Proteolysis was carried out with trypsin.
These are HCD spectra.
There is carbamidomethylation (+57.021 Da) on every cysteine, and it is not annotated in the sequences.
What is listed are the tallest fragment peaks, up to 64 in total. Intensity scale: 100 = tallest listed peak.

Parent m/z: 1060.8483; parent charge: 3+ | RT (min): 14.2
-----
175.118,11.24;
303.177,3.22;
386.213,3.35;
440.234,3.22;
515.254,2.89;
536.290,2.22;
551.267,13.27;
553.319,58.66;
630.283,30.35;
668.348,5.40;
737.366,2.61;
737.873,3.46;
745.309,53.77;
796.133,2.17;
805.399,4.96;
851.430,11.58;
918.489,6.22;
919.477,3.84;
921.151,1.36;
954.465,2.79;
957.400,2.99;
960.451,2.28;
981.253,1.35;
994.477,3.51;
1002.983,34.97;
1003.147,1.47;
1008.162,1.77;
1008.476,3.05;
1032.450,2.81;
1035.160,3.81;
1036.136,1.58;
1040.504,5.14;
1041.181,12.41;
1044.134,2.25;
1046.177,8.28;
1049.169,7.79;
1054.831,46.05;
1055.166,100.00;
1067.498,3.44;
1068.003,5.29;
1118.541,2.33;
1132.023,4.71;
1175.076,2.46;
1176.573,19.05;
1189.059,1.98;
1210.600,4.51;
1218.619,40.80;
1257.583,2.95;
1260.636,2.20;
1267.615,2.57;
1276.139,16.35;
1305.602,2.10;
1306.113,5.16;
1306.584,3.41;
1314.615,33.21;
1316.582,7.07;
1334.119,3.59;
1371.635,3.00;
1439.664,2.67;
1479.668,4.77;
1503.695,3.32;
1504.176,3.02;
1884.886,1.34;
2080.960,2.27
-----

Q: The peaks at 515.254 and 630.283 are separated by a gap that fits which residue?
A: The match is aspartate (D): gap 115.029, residue mass 115.027.

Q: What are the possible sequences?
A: SAAREDDSIRPFKVETSDEEIHDLHQR (99%)

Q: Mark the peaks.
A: 175.118 is y1; 303.177 is y2; 386.213 is b4; 440.234 is y3; 515.254 is b5; 536.290 is y4-NH3; 551.267 is b10++; 553.319 is y4; 630.283 is b6; 668.348 is y5; 737.366 is b13++; 737.873 is b13++ isotope; 745.309 is b7; 805.399 is y6; 851.430 is b15++; 918.489 is y7; 994.477 is b18-NH3++; 1002.983 is b18++; 1008.162 is y25+++; 1040.504 is y17++; 1054.831 is precursor-H2O+++; 1055.166 is precursor-NH3+++; 1067.498 is b19++; 1068.003 is b19++ isotope; 1132.023 is b20++; 1176.573 is y9; 1218.619 is y20++; 1267.615 is y21-NH3++; 1276.139 is y21++; 1305.602 is b23-H2O++; 1306.113 is b23-H2O++ isotope; 1314.615 is b23++; 1479.668 is y12; 1503.695 is b26++